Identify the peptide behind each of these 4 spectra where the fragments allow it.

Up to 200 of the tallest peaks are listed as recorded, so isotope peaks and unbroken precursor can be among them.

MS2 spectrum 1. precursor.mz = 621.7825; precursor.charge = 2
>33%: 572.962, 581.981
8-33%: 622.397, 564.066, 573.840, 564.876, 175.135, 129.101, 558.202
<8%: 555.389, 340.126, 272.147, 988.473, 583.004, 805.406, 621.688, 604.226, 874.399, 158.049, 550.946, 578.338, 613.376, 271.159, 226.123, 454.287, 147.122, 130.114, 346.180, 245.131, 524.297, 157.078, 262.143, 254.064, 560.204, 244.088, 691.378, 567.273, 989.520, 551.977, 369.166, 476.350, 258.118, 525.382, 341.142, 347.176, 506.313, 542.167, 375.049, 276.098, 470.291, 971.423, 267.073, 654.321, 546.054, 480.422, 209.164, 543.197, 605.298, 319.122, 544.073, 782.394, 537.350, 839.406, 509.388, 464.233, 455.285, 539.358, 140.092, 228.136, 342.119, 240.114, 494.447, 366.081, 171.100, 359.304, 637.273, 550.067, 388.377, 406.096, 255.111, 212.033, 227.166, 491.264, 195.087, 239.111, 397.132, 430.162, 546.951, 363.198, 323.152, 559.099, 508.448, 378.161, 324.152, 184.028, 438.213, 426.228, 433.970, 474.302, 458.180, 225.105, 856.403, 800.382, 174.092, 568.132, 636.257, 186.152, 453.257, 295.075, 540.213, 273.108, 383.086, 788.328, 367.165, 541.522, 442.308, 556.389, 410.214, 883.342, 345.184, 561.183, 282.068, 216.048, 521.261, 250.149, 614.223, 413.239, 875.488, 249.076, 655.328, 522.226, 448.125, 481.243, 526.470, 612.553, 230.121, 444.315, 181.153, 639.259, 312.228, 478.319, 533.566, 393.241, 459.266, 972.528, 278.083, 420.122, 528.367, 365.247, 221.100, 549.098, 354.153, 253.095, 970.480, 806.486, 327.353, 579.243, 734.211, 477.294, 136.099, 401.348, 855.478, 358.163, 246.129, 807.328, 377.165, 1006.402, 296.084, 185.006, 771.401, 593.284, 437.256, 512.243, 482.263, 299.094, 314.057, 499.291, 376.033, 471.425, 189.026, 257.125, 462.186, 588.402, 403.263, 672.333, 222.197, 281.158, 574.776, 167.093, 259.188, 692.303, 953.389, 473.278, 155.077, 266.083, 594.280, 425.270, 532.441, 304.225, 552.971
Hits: no peptide assigned

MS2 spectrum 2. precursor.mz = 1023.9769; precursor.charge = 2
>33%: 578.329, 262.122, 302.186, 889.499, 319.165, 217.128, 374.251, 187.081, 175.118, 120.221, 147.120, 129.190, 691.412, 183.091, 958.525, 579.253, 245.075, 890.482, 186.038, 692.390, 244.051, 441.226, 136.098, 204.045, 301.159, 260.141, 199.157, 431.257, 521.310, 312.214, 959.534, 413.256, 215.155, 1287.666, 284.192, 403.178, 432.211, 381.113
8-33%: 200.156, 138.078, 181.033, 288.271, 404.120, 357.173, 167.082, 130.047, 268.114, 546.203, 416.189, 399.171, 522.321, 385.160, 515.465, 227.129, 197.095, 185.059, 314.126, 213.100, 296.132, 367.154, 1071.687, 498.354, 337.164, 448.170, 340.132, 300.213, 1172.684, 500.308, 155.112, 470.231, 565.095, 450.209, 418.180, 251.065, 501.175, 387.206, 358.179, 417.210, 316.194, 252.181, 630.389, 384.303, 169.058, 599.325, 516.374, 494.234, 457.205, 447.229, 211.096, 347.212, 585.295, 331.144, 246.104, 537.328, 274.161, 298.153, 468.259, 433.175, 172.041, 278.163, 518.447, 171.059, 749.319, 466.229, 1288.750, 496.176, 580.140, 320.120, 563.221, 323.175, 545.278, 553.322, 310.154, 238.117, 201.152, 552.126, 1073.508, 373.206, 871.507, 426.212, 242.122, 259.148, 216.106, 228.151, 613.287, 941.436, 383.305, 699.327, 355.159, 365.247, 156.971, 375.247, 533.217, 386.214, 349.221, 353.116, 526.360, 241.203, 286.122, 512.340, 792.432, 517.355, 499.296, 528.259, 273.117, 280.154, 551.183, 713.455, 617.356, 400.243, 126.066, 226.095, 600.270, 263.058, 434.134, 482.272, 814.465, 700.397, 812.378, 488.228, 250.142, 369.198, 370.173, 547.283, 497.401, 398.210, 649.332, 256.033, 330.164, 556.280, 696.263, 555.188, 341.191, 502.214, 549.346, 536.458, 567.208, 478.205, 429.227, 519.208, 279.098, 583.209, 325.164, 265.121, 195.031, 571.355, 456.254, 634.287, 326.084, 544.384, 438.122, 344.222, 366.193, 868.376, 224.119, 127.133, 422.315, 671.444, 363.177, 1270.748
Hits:
1. FNGEDVDTIS(+79.97)PTLGFNIK: 95%
Share of listed intensity explained: 13% | Backbone bonds with an ion: 10 of 17 | Stretches of unproven order: F1-N2, G3-E4, V6-T8, I9-S10, N16-K18
Labelled peaks:
374.251 y3
521.310 y4
578.329 y5
691.412 y6
792.432 y7
889.499 y8
585.295 y10^2
262.122 b2
448.170 b4
563.221 b5
871.507 y8-H2O
958.525 y9-H3PO4
1172.684 y11-H3PO4
1287.666 y12-H3PO4
941.436 y17-H2O^2
546.203 b5-NH3
959.534 y9-H3PO4 isotope

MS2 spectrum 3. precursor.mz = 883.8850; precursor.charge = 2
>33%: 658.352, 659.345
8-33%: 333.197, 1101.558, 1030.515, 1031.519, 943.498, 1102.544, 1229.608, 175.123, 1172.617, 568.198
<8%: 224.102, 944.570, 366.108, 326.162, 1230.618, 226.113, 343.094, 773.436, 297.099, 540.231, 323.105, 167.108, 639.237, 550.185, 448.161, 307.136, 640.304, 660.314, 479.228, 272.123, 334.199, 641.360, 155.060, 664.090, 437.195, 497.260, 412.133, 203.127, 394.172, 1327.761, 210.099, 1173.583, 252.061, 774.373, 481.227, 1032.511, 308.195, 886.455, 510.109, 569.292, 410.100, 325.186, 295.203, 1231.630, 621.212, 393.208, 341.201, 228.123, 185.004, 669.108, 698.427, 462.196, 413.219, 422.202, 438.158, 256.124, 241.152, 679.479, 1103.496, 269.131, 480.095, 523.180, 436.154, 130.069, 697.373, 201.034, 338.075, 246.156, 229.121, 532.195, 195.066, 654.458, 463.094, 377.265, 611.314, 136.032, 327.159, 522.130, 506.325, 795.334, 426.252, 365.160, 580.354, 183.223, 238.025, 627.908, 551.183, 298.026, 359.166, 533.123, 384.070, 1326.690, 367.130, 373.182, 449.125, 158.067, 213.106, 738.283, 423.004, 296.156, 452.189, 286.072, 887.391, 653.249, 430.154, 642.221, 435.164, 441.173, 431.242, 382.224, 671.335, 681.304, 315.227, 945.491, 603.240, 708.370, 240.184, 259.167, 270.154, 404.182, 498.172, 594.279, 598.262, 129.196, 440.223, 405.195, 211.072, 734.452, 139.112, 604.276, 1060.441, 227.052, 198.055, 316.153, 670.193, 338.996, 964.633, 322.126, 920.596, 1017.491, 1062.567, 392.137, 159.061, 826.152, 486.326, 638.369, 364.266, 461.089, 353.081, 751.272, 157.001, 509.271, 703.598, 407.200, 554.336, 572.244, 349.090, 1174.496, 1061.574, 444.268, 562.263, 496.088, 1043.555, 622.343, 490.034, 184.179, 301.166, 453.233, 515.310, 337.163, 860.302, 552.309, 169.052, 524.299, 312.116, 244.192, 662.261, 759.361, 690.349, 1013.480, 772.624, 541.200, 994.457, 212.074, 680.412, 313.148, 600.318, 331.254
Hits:
1. DSAS(+79.97)PGAASGLDPLDSAR: 95%
2. DS(+79.97)ASPGAASGLDPLDSAR: 5%
Too few site-determining ions to place the modification firmly.
Share of listed intensity explained: 39% | Backbone bonds with an ion: 11 of 17 | Stretches of unproven order: D1-S4, L11-D12, P13-D15
Labelled peaks, taking the likeliest candidate:
175.123 y1
246.156 y2
333.197 y3
658.352 y6
886.455 y8
943.498 y9
1030.515 y10
1101.558 y11
1172.617 y12
1229.608 y13
1326.690 y14
229.121 y2-NH3
316.153 y3-NH3
1013.480 y10-NH3
774.373 y16-NH3^2
334.199 y3 isotope
659.345 y6 isotope
1031.519 y10 isotope
1032.511 y10 2nd isotope
1102.544 y11 isotope
1230.618 y13 isotope
1231.630 y13 2nd isotope

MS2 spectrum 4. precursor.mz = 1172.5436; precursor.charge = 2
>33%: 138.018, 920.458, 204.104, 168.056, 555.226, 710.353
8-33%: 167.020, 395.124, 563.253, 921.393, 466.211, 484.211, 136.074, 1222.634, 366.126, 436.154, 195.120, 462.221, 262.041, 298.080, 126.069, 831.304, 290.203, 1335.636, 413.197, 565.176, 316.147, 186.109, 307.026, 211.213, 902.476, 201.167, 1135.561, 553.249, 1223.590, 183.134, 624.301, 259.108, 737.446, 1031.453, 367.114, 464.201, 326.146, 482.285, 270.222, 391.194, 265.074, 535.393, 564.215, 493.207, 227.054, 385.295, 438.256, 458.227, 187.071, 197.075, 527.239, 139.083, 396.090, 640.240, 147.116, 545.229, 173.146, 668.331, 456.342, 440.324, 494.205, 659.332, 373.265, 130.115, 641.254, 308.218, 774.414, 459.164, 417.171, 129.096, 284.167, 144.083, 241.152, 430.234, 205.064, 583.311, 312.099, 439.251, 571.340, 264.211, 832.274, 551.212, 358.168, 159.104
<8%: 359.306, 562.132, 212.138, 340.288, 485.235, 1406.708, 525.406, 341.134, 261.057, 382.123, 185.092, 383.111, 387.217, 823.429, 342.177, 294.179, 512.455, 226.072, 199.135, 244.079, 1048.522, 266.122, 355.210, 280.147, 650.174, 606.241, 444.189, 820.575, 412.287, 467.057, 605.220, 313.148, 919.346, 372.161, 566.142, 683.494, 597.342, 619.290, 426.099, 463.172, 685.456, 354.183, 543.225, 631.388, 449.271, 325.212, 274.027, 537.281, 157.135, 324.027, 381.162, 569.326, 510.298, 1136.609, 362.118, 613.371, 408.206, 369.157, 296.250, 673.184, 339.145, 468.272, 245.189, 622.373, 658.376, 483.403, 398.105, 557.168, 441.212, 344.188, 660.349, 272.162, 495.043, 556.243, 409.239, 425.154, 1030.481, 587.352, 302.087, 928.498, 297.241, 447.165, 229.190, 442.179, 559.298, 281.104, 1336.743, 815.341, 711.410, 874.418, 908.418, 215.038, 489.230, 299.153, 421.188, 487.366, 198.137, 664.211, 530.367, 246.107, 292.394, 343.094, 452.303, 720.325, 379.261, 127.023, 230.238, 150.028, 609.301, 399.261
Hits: unassigned

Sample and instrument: Sample: Mus musculus. The experiment used Orbitrap Fusion Lumos as its mass spectrometer.